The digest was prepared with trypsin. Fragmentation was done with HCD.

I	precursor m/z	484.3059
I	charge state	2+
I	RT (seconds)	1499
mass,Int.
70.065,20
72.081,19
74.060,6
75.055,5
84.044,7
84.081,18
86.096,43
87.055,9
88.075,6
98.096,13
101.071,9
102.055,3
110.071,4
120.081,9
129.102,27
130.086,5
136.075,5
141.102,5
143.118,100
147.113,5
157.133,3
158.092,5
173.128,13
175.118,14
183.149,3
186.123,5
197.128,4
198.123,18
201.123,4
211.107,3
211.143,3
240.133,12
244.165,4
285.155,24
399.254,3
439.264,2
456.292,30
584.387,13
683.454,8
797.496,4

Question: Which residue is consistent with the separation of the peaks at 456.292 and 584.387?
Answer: Gap of 128.095 observed, consistent with residue mass 128.095 for lysine (K).

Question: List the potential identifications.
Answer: (+57.02)-LNVKPLAR
ID confidence: good, 85%
Alternatives: anything else [speculative, 15%]

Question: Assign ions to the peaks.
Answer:
| m/z | ion |
|---|---|
| 70.065 | Imm-P |
| 72.081 | Imm-V |
| 84.081 | Imm-K-NH3 |
| 86.096 | Imm-L/I |
| 87.055 | Imm-N |
| 143.118 | a1 |
| 158.092 | y1-NH3 |
| 175.118 | y1 |
| 183.149 | internal-PL-CO |
| 211.143 | internal-PL |
| 285.155 | b2 |
| 399.254 | y7++ |
| 439.264 | y4-NH3 |
| 456.292 | y4 |
| 584.387 | y5 |
| 683.454 | y6 |
| 797.496 | y7 |

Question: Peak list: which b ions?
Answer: b2.

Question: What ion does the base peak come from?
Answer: The signal at m/z 143.118 is annotated a1: the first residue (L), charge 1+, minus CO.

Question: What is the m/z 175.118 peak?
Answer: The peak at m/z 175.118 comes from y1, that is, the last residue (R), charge 1+.